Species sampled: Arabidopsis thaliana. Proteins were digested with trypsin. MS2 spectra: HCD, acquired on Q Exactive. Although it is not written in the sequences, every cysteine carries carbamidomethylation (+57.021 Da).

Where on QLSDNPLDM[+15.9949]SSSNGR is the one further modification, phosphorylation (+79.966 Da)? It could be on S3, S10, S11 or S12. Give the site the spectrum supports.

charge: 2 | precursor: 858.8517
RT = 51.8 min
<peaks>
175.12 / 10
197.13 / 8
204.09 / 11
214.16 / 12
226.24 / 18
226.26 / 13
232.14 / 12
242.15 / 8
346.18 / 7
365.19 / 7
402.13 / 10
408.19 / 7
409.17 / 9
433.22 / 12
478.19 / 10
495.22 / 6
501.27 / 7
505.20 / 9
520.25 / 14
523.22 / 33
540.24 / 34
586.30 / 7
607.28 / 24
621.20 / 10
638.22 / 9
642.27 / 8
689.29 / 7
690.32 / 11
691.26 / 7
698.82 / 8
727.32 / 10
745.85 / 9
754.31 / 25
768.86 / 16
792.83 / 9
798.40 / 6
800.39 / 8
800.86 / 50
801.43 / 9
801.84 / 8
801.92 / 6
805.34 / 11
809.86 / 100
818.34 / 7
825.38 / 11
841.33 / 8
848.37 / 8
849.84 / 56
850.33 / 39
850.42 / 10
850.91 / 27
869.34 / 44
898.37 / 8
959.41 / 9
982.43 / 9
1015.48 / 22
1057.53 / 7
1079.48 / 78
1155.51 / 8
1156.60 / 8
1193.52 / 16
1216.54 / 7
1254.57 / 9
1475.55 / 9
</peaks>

Putting the modification on S3 matches y7+ at 754.31, y8+ at 869.34 and y10+ at 1079.48; putting it on S10 does not. The ion evidence from y7+ at 754.31, y8+ at 869.34 and y10+ at 1079.48 matches a modified S3 and not a modification on S11. Ion evidence (y7+ at 754.31, y8+ at 869.34 and y10+ at 1079.48) fits S3, not S12. The modified residue is S3: QLS[+79.9663]DNPLDM[+15.9949]SSSNGR.

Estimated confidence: confident
Annotation:
175.12	y1+
214.16	a2+
232.14	y2+
242.15	b2+
346.18	y3+
433.22	y4+
520.25	y5+
540.24	y10++
607.28	y6+
621.20	b5-NH3+
638.22	b5+
689.29	y13-H3PO4++
690.32	y7-CH4SO+
754.31	y7+
805.34	y8-CH4SO+
809.86	precursor-H3PO4++
849.84	precursor-H2O++
850.33	precursor-NH3++
869.34	y8+
982.43	y9+
1015.48	y10-CH4SO+
1079.48	y10+
1193.52	y11+
1475.55	y13+